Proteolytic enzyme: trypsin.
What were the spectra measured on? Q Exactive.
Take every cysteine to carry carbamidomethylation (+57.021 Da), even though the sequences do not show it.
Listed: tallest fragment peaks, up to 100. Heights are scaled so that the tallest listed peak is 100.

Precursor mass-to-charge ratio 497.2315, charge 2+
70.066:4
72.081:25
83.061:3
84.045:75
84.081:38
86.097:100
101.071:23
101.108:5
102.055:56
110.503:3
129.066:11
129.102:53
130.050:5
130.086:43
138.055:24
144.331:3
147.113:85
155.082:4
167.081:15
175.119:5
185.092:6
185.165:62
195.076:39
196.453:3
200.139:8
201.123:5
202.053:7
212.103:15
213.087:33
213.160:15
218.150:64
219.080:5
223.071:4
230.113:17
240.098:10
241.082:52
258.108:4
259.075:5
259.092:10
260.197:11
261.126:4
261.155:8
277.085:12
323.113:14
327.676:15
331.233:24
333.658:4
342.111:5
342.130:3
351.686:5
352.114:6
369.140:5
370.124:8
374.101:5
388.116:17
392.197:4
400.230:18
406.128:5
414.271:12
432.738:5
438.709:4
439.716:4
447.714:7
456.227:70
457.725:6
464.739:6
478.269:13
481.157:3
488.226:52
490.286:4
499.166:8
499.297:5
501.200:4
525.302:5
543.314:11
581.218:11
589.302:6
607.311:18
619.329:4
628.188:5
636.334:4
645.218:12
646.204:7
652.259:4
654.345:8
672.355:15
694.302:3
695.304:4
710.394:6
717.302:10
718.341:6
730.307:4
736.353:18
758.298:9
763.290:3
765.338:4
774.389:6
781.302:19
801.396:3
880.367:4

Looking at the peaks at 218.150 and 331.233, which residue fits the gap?
gap=113.083; residue=leucine or isoleucine (L/I); residue mass=113.084

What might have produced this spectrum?
QEEEM(ox)LAK
ID confidence: almost certain

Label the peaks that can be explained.
y1	147.113
y2	218.150
y3	331.233
y4	478.269
y5	607.311
y6	736.353
b2	258.108
y1-H2O	129.102
y1-NH3	130.086
y2-H2O	200.139
y2-NH3	201.123
y4-CH4SO	414.271
y5-CH4SO	543.314
y5-H2O	589.302
y6-CH4SO	672.355
y6-H2O	718.341
y7-CH4SO	801.396
b2-H2O	240.098
b2-NH3	241.082
b3-H2O	369.140
b3-NH3	370.124
b4-NH3	499.166
b5-H2O	645.218
b5-NH3	646.204
b6-H2O	758.298
a1	101.071
a2	230.113
precursor-H2O(2+)	488.226
EEM(ox)-H2O internal	388.116
EEM(ox) internal	406.128
imm E-H2O	84.045
imm K-NH3	84.081
imm L/I	86.097
imm K	101.108
imm E	102.055

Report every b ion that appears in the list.
b2.